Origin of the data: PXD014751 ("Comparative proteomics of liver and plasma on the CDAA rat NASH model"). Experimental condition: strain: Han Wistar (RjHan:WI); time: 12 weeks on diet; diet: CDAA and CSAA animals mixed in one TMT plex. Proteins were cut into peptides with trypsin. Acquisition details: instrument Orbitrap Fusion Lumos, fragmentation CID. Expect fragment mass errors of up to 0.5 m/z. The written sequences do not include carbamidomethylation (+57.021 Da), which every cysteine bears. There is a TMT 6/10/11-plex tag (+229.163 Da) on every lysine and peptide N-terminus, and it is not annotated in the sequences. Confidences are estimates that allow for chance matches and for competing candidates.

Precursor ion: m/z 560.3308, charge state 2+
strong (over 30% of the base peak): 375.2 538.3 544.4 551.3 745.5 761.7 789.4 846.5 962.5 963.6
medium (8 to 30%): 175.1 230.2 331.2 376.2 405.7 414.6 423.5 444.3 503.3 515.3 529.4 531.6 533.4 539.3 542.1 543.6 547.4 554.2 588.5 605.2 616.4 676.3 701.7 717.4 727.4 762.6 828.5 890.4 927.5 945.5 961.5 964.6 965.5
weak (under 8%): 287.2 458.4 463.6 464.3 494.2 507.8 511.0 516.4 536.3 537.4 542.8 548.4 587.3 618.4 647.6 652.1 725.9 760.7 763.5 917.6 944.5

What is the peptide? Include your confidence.
TLATETVR, probability 0.99

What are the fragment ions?
* 175.1 = y1
* 375.2 = y3
* 605.2 = y5
* 676.3 = y6
* 789.4 = y7
* 331.2 = b1
* 444.3 = b2
* 515.3 = b3
* 616.4 = b4
* 745.5 = b5
* 846.5 = b6
* 945.5 = b7
* 587.3 = y5-H2O
* 727.4 = b5-H2O
* 828.5 = b6-H2O
* 927.5 = b7-H2O
* 717.4 = a5
* 917.6 = a7
* 551.3 = precursor-H2O(2+)
* 376.2 = y3 iso1
* 516.4 = b3 iso1